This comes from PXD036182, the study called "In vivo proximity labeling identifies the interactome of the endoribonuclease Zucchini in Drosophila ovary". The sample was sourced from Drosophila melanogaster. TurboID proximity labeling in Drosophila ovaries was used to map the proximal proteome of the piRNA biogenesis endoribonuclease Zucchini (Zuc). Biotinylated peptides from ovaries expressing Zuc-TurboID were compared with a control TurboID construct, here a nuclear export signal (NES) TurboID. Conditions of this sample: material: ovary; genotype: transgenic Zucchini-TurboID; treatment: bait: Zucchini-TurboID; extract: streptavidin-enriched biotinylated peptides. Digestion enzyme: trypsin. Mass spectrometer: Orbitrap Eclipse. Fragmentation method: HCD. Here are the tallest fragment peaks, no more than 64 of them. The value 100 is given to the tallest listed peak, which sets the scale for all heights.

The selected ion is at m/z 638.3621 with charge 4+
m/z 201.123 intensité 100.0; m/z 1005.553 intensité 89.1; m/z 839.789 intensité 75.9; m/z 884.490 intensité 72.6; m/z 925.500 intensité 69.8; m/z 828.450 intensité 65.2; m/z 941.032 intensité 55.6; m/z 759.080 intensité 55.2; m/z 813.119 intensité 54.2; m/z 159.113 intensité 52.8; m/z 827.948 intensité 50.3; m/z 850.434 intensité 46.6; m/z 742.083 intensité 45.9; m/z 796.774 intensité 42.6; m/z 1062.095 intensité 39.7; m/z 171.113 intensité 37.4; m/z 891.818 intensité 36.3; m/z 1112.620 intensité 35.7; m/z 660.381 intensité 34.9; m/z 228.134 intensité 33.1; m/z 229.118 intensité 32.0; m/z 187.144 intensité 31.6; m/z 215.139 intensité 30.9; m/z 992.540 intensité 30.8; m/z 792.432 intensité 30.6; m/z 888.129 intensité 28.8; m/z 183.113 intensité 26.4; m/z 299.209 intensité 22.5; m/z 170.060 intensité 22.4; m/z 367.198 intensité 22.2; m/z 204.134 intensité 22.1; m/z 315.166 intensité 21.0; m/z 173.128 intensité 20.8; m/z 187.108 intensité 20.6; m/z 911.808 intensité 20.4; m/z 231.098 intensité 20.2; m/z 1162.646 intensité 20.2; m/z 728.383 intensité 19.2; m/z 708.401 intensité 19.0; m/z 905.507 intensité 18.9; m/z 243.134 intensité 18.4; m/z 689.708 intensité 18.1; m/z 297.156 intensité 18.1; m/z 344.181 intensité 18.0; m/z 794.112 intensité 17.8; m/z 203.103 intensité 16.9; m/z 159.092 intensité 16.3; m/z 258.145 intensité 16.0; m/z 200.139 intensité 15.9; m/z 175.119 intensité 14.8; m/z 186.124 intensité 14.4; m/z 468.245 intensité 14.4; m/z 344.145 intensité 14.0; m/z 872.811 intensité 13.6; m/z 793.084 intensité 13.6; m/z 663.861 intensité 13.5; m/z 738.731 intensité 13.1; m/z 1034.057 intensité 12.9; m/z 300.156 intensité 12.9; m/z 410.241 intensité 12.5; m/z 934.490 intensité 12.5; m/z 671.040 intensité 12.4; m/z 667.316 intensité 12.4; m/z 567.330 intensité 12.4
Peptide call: IGGVTLEILAKEGLQRYQLTYGK
Est. probability: 99%
Other possibilities: none
PTMs: none; Chemical formula: C116H192N30O34; Precursor error: -1.0 ppm; Explained intensity: 46%; Cleavages seen: 15 of 22; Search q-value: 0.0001; Protein: Glutamate synthase [NADH] (Glts, M9NFH8); Position in protein: 843-865; Organism: Drosophila melanogaster; Neutral mass: 2549.419 Da
Peak identities: b2 171.11 | y2-H2O 186.12 | y2-NH3 187.11 | a3 200.14 | y2 204.13 | b3 228.13 | int GVT 258.15 | int KEG-H2O 297.16 | int EGL 300.16 | int KEG 315.17 | int TLE 344.18 | y3 367.20 | b5-H2O 410.24 | y4 468.25 | y11++ 663.86 | y18+++ 708.40 | y12++ 728.38 | y19+++ 742.08 | y13++ 792.43 | y21+++ 794.11 | y22+++ 813.12 | y14++ 827.95 | y14++ isotope 828.45 | y15++ 884.49 | y16++ 941.03 | y17++ 1005.55 | y18++ 1062.10 | y19++ 1112.62